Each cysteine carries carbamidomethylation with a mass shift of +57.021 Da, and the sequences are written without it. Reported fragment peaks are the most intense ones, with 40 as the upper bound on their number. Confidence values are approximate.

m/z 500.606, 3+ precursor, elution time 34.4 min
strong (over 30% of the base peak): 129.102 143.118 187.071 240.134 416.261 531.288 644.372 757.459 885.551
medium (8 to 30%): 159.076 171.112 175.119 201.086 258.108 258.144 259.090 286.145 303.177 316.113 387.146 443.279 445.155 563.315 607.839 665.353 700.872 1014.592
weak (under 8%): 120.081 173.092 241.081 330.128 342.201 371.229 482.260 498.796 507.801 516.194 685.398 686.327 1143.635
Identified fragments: 175.119 -> y1 +R, 303.177 -> y2 +Q, 416.261 -> y3 +L, 531.288 -> y4 +D, 644.372 -> y5 +L, 757.459 -> y6 +I, 885.551 -> y7 +K, 443.279 -> y7 2+, 1014.592 -> y8 +E, 507.801 -> y8 2+, 1143.635 -> y9 +E, 607.839 -> y10 2+ +A, 665.353 -> y11 2+ +D, 700.872 -> y12 2+ +A, 171.112 -> b2 +VA, 498.796 -> y8-H2O 2+, 563.315 -> y9-H2O 2+, 143.118 -> a2, 258.144 -> a3, 159.076 -> internal AD-CO, 173.092 -> internal AE-CO, 187.071 -> internal AD, 201.086 -> internal AE, 241.081 -> internal EE-H2O, 258.108 -> internal ADA, 259.090 -> internal EE, 316.113 -> internal DAE, 330.128 -> internal AEE, 342.201 -> internal ILD, 371.229 -> internal EKI, 445.155 -> internal DAEE
Possible sequences:
1. VADAEEKILDLQR, 0.99
Mods: none | Theoretical neutral mass: 1498.7991 Da | Bonds covered: 12 of 12 | Precursor neutral mass: 1498.796 Da | Residues whose order the peaks leave open: none

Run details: These are HCD spectra. Origin: chemical peptide synthesis.